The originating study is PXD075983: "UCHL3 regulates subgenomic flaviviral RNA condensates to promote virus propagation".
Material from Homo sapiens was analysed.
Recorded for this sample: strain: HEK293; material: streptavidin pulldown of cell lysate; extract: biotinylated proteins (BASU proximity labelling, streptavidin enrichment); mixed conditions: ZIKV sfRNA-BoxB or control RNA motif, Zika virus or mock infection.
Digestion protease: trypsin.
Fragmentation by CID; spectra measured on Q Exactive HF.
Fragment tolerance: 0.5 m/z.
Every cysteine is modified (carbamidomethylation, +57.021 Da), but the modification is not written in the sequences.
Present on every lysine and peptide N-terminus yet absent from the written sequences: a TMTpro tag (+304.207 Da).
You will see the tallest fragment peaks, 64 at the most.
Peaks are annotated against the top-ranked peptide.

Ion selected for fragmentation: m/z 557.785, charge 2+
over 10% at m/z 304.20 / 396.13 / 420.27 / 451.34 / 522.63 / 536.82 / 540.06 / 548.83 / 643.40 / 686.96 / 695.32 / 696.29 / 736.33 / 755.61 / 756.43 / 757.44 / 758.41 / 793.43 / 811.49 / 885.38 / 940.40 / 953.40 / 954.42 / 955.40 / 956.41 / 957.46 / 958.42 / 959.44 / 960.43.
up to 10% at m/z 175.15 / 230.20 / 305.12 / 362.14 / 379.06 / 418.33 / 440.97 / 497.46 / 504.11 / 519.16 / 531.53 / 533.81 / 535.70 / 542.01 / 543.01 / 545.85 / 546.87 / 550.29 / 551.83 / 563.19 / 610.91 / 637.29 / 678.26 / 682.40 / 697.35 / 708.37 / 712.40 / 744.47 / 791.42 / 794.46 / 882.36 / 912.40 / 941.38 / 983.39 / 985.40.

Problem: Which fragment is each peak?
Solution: y6 at 695.32, b1 at 420.27, precursor-H2O++ at 548.83, b6 at 940.40, y2-H2O at 304.20, b4 at 736.33, b5 at 793.43, y6 M+1 at 696.29, b3 at 637.29, y3-NH3 at 362.14, a6 at 912.40, b6 M+1 at 941.38, y1 at 175.15, y3 at 379.06, b2-NH3 at 563.19, a4 at 708.37, b5 M+1 at 794.46, y6-NH3 at 678.26

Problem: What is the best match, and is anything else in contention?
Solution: DCGVGFR
Posterior probability: 99%

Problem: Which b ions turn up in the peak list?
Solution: b1, b3, b4, b5 and b6.

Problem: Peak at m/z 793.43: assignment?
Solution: At m/z 793.43 the ion is b5, which denotes the first 5 residues (DCGVG), charge 1+.